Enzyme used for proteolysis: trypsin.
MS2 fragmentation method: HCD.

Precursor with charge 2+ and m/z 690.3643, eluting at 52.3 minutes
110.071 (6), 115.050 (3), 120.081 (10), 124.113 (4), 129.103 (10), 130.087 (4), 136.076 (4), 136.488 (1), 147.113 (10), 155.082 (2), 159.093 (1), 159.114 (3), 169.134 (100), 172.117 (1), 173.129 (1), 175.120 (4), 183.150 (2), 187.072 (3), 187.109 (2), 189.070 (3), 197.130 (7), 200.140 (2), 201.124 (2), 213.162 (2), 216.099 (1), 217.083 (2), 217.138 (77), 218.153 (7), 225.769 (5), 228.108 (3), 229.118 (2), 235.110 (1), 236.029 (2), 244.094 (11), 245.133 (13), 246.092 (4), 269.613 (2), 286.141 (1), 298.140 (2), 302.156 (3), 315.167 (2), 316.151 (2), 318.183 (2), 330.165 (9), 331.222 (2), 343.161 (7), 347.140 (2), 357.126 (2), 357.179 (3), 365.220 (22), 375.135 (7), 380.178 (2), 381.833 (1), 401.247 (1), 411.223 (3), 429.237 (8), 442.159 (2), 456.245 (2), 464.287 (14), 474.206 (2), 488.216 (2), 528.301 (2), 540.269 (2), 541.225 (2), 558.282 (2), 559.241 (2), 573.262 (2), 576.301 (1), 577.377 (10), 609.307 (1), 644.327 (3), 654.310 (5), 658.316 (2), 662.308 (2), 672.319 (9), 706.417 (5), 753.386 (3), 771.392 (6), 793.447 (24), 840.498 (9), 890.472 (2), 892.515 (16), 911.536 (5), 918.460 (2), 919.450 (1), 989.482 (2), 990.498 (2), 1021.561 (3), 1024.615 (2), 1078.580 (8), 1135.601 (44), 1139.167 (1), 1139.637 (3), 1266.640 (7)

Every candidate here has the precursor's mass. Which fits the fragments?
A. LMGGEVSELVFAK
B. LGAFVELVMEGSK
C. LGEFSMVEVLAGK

Choose A, LMGGEVSELVFAK. Matched b and y ion counts: 15 for A, 2 for B and 2 for C.

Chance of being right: 99%
Peaks accounted for: 147.11 = y1, 218.15 = y2, 365.22 = y3, 464.29 = y4, 577.38 = y5, 706.42 = y6, 793.45 = y7, 892.52 = y8, 1021.56 = y9, 1078.58 = y10, 1135.60 = y11, 1266.64 = y12, 245.13 = b2, 302.16 = b3, 488.22 = b5, 129.10 = y1-H2O, 130.09 = y1-NH3, 200.14 = y2-H2O, 201.12 = y2-NH3, 217.14 = a2, 115.05 = internal GG, 159.11 = internal VS-CO, 187.07 = internal GE, 187.11 = internal VS, 189.07 = internal MG, 213.16 = internal LV, 217.08 = internal SE, 229.12 = internal EV, 244.09 = internal GGE, 246.09 = internal MGG, 286.14 = internal GEV, 298.14 = internal EVS-H2O, 316.15 = internal EVS, 318.18 = internal VFA, 330.17 = internal SEL, 343.16 = internal GGEV, 375.14 = internal MGGE, 429.24 = internal VSEL, 120.08 = imm. F